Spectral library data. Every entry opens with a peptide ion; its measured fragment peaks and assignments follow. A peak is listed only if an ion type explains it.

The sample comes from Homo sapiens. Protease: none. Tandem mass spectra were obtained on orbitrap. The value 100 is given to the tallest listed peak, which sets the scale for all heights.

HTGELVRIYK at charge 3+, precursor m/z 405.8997
84.080 = 37 [imm(K-NH3)]
86.097 = 19 [imm(L/I)]
102.055 = 5 [imm(E)]
110.072 = 100 [imm(H)]
129.102 = 31 [y1-H2O]
130.086 = 23 [y1-NH3]
136.076 = 22 [imm(Y)]
147.113 = 19 [y1]
159.077 = 7 [TG internal]
239.114 = 14 [b2]
288.118 = 3 [TGE internal]
310.176 = 5 [y2]
396.260 = 6 [y6 2+]
425.178 = 9 [b4]
444.755 = 8 [b8-H2O 2+]
526.284 = 12 [b9-H2O 2+]
538.260 = 5 [b5]
562.331 = 4 [y4-NH3]
579.360 = 7 [y4]
678.430 = 15 [y5]
775.418 = 24 [b7-H2O]
791.517 = 9 [y6]
793.433 = 31 [b7]
906.518 = 14 [b8]
1069.581 = 27 [b9]
1078.619 = 15 [y9]
1215.685 = 70 [precursor]
Assignment confidence: 99%

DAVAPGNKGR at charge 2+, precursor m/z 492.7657
70.066 = 5 [imm(P)]
72.082 = 15 [imm(V)]
84.082 = 2 [imm(K-NH3)]
159.077 = 7 [a2]
171.113 = 5 [AV internal]
175.120 = 6 [y1]
187.072 = 17 [b2]
258.145 = 3 [a3]
286.140 = 26 [b3]
357.176 = 3 [b4]
399.734 = 3 [y8 2+]
531.299 = 6 [y5]
611.326 = 2 [y6-NH3]
628.353 = 100 [y6]
699.390 = 44 [y7]
798.458 = 4 [y8]
Assignment confidence: 99%

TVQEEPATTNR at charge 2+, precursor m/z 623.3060
101.072 = 14 [imm(Q)]
102.056 = 2 [imm(E)]
173.129 = 45 [a2]
175.120 = 9 [y1]
201.123 = 15 [b2]
240.099 = 3 [QE-H2O internal]
258.108 = 9 [QE internal]
289.162 = 3 [y2]
329.181 = 7 [b3]
369.141 = 5 [QEE-H2O internal]
387.151 = 6 [QEE internal]
390.208 = 3 [y3]
491.256 = 5 [y4]
562.296 = 4 [y5]
659.345 = 100 [y6]
788.388 = 24 [y7]
917.432 = 33 [y8]
1027.483 = 41 [y9-H2O]
1028.469 = 10 [y9-NH3]
1045.489 = 26 [y9]
Assignment confidence: 99%

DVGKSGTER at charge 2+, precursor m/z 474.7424
74.061 = 12 [imm(T)]
129.103 = 36 [VG-CO internal]
157.097 = 4 [VG internal]
175.120 = 6 [y1]
186.124 = 33 [GK internal]
187.108 = 55 [a2]
215.102 = 19 [b2]
339.181 = 4 [y6 2+]
462.237 = 22 [y4]
549.264 = 66 [y5]
677.362 = 6 [y6]
734.378 = 100 [y7]
833.451 = 22 [y8]
Assignment confidence: 99%

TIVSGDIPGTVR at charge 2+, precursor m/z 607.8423
86.097 = 7 [imm(L/I)]
159.113 = 4 [VS-CO internal]
173.129 = 5 [TV-CO internal]
175.119 = 8 [y1]
187.109 = 8 [VS internal]
187.144 = 100 [a2]
201.123 = 6 [TV internal]
215.140 = 68 [b2]
260.089 = 2 [SGD internal]
314.207 = 7 [b3]
359.154 = 7 [VSGD internal]
373.171 = 3 [SGDI internal]
512.283 = 5 [y5-NH3]
529.310 = 43 [y5]
573.287 = 1 [b6]
642.394 = 43 [y6]
739.411 = 4 [y7-H2O]
757.415 = 6 [y7]
814.443 = 29 [y8]
901.475 = 83 [y9]
1000.542 = 84 [y10]
Assignment confidence: 99%